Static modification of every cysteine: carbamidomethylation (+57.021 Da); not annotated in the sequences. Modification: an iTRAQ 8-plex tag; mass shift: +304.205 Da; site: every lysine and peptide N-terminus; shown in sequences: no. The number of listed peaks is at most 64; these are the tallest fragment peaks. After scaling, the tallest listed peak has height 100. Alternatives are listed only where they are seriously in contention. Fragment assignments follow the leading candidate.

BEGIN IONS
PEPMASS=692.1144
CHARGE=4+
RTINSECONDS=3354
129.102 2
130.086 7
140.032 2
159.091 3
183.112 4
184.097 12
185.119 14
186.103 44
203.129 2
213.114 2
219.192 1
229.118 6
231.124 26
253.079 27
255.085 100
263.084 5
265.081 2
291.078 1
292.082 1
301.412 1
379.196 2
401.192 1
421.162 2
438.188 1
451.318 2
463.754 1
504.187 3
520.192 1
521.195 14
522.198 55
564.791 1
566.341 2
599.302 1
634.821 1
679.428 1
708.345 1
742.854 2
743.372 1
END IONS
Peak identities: 159.091 is immonium W, 451.318 is y1, 463.754 is b5²⁺, 564.791 is b7²⁺, 566.341 is y2, 599.302 is b8-H2O²⁺, 634.821 is b9-H2O²⁺, 679.428 is y3, 708.345 is b10²⁺, 742.854 is b11-H2O²⁺
Candidate: HQDQLMASAESVLGEWLDK (confidence 90%)
Modified residues: only the fixed ones | Calculated mass: 2764.4315 Da | Intensity explained: 5% | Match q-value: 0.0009 | Residues whose order the peaks leave open: H1-L5, M6-A7, S8-E10, S11-W16

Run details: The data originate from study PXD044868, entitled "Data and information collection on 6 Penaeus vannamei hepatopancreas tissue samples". Species: Penaeus vannamei. Cleavage enzyme: trypsin. Instrument for these spectra: Q Exactive HF.